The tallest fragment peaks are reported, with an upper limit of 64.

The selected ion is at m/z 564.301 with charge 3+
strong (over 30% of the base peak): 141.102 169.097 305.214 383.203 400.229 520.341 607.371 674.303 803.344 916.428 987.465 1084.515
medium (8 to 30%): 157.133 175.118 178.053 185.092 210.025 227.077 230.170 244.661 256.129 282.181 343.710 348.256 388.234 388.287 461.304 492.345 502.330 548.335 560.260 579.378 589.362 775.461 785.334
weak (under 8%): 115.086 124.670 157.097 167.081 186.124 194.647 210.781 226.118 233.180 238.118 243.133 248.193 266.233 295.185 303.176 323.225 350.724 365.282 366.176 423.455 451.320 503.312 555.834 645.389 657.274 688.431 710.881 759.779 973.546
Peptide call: SK[TMTpro]SPALENC[Carbamidomethyl]PQR
Confidence in the match: very strong
Chemical formula: C64[13C]7H120N20[15N]2O23S | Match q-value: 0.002 | Measured neutral mass: 1689.881 Da | Residues whose order the peaks leave open: S1-K2
What each peak is: 803.344 y6 | 916.428 y7 | 520.341 b2 | 674.303 y5 | 607.371 b3 | 987.465 y8 | 1084.515 y9 | 400.229 y3 | 141.102 internal PA-CO | 169.097 internal PA | 383.203 y3-NH3 | 305.214 tag ion | 175.118 y1 | 560.260 y4 | 589.362 b3-H2O | 256.129 internal SPA | 775.461 b5 | 185.092 internal SP | 785.334 y6-H2O | 502.330 b2-H2O | 388.234 b5²⁺ | 579.378 a3 | 343.710 b4-H2O²⁺ | 282.181 internal PAL | 492.345 a2 | 238.118 internal SPA-H2O | 657.274 y5-NH3 | 226.118 internal PQ | 503.312 b2-NH3 | 295.185 b3-H2O²⁺ | 688.431 internal K[TMTpro]SPA | 157.097 internal SP-CO | 167.081 internal SP-H2O | 243.133 internal LE | 303.176 y2

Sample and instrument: The proteins underwent trypsin digestion. The peptides were measured on Orbitrap Exploris 480. Fragment peaks have been charge-reduced to 1+ wherever their charge could be determined.